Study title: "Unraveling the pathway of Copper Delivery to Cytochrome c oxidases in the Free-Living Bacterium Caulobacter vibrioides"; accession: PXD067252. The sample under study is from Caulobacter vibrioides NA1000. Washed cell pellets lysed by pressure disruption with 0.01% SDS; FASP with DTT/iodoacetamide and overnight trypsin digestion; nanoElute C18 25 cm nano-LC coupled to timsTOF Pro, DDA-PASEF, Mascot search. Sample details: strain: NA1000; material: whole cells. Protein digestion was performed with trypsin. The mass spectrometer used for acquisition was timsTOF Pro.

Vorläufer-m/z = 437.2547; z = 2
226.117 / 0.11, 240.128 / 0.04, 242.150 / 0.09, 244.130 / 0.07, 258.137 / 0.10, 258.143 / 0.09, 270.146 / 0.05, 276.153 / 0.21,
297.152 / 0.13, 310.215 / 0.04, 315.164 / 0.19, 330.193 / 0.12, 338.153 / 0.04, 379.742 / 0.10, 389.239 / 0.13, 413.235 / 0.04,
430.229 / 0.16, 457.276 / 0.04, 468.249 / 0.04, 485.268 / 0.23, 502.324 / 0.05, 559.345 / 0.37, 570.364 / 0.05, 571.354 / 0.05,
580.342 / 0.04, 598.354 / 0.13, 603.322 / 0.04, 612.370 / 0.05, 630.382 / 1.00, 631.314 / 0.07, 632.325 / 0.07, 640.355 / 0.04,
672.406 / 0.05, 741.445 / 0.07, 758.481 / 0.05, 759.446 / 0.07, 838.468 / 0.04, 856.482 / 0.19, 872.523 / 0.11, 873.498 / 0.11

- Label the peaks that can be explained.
  y(2) (276.15); y(3) (389.24); y(4) (502.32); y(5) (559.35); y(6) (630.38); y(7) (758.48); y(7)(2+) (379.74); b(2) (244.13); b(3) (315.16); b(5) (485.27); b(6) (598.35); y(2)-18 (258.14); y(6)-18 (612.37); y(7)-17 (741.45); b(2)-18 (226.12); b(3)-18 (297.15); b(5)-17 (468.25); b(6)-18 (580.34); a(5) (457.28); a(6) (570.36); prec (873.50); int. AGL (242.15)

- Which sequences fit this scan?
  {"DKAGLLEK": "high"}

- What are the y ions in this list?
  y2, y3, y4, y5, y6 and y7.

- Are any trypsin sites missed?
  1 missed: after K2.

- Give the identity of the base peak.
  Peak at m/z 630.382, assigned y(6): the last 6 residues (AGLLEK), charge 1+.